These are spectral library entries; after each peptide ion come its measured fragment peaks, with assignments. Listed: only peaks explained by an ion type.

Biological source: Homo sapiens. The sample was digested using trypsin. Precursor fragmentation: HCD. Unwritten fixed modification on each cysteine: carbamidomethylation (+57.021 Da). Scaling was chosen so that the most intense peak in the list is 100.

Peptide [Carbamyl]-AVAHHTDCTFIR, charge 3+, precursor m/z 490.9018
moz = 110.07, i = 100, id = immonium H
moz = 115.05, i = 28, id = b1
moz = 120.08, i = 59, id = immonium F
moz = 133.04, i = 16, id = immonium C(cam)
moz = 158.09, i = 15, id = y1-NH3
moz = 175.12, i = 99, id = y1
moz = 214.12, i = 23, id = b2
moz = 288.20, i = 16, id = y2
moz = 308.17, i = 16, id = int. VAH
moz = 435.27, i = 28, id = y3
moz = 516.24, i = 29, id = y8-H2O++
moz = 525.25, i = 49, id = y8++
moz = 536.32, i = 25, id = y4
moz = 593.78, i = 26, id = y9++
moz = 594.28, i = 26, id = y9++ M+1
moz = 629.29, i = 35, id = y10++
moz = 678.83, i = 16, id = y11++
moz = 696.35, i = 37, id = y5
moz = 811.37, i = 28, id = y6
moz = 912.42, i = 66, id = y7
moz = 1049.48, i = 57, id = y8
How sure: firm, 99%